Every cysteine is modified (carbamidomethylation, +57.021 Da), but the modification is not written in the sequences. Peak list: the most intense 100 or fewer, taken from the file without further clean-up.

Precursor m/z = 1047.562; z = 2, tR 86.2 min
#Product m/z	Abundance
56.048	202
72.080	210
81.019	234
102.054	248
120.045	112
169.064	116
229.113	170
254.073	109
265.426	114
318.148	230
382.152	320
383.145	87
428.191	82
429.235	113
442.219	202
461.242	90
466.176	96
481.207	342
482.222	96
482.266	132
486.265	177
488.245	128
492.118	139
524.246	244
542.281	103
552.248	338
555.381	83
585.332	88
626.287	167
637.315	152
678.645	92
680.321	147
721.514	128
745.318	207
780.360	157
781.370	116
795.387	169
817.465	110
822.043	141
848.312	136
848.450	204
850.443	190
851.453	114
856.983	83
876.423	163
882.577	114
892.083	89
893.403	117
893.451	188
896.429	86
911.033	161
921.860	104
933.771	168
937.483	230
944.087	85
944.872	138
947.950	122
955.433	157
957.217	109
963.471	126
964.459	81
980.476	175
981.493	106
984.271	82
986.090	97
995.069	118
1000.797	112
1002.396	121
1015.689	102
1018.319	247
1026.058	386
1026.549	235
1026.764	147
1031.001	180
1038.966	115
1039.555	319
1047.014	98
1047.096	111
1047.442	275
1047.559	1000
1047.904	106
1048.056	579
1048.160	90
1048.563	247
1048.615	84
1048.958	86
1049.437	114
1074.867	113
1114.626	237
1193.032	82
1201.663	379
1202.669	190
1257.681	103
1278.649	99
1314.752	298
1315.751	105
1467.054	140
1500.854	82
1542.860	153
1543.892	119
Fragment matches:
ion	m/z
y7	817.465
y10 +PTV	1114.626
y11 +S	1201.663
y12 +L	1314.752
y14 +GK[+43.0058]	1542.860
y16²⁺ +VA	856.983
b4	481.207
b5 +A	552.248
b7 +GK[+43.0058]	780.360
b8 +L	893.451
b9 +S	980.476
y4-H2O	486.265
b5-CH4SO	488.245
b8-NH3	876.423
b9-NH3	963.471
b9-NH3²⁺	482.222
precursor²⁺	1047.559
int. AM[+15.9949]V	318.148
int. SIID	429.235
Imm-V	72.080
Imm-E	102.054
b7 isotope	781.370
precursor²⁺ isotope	1048.056
precursor²⁺ 2nd isotope	1048.563
y11 isotope	1202.669
y12 isotope	1315.751
Peptide call: YAM[+15.9949]VAGK[+43.0058]LSPTVSIIDIEK
Est. probability: 90%
Modified residues: oxidation on M3 and carbamylation on K7
Chemical formula: C93H156N22O30S
Monoisotopic mass: 2093.1078 Da
Intensity explained: 37%
Backbone bonds with an ion: 7 of 18
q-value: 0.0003
Protein: Nitrous-oxide reductase (nosZ, I3R9L6)
Location: 374-392
Taxon: Haloferax mediterranei
Neutral mass: 2093.109 Da

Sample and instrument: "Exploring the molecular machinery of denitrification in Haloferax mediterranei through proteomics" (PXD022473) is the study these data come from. The sample was prepared from Haloferax mediterranei ATCC 33500. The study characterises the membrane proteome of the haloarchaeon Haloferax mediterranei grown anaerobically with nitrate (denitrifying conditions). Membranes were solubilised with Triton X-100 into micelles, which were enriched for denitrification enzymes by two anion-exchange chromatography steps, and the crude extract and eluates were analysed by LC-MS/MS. The sample: strain: R-4 (ATCC 33500); material: membrane fraction (detergent micelles); genotype: wild type; treatment: anaerobic with 50 mM nitrate (denitrifying); time: 6 days anaerobic incubation; medium: 20% salt water with 0.5% yeast extract; extract: Triton X-100 solubilised membrane proteins; method: reversed-phase peptide LC, positive ESI QTOF, Auto MS/MS. Protein cleavage by trypsin. Precursor fragmentation: CID.